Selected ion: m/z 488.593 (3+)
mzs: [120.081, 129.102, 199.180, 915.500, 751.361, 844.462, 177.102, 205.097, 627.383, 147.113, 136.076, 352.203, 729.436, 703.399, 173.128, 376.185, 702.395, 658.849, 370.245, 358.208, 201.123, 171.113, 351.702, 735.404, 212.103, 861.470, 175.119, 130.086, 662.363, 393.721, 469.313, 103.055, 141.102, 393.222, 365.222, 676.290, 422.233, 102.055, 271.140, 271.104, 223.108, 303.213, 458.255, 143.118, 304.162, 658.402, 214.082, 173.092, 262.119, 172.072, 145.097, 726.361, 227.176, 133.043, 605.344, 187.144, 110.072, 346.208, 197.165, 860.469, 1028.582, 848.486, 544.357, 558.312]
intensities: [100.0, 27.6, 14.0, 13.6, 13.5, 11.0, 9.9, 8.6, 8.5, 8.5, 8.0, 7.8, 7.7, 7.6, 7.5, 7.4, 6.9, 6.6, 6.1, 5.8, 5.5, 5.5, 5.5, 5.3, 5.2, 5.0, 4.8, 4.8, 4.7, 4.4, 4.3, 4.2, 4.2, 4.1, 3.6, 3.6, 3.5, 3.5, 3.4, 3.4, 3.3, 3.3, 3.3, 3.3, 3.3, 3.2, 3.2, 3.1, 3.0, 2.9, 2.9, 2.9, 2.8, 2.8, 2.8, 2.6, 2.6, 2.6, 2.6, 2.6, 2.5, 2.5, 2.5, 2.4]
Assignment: FGGSSLADANQIRK
ID confidence: almost certain, 99%
Modifications: none | Chemical formula: C62H102N20O21 | From protein: Aspartokinase (Cthe_1375, A3DF78) | Position in protein: 6-19 | Species: Acetivibrio thermocellus | Order not shown by the fragments: Q11-I12
Annotation:
147.113  y1
303.213  y2
544.357  y4
658.402  y5
729.436  y6
365.222  y6^2
844.462  y7
915.500  y8
458.255  y8^2
1028.582  y9
558.312  y10^2
658.849  y13^2
205.097  b2
262.119  b3
129.102  y1-H2O
130.086  y1-NH3
177.102  a2
173.128  int. SL-CO
201.123  int. SL
120.081  Imm-F

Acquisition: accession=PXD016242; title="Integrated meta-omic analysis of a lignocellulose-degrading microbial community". Experimental condition: organism: SEM1b microbial consortium (Ruminiclostridium thermocellum, Coprothermobacter proteolyticus, Methanothermobacter thermautotrophicus and others); material: cells from culture; medium: spruce cellulose medium; time: 23 h. For digestion, trypsin was used. Run on Q Exactive, fragmented with HCD.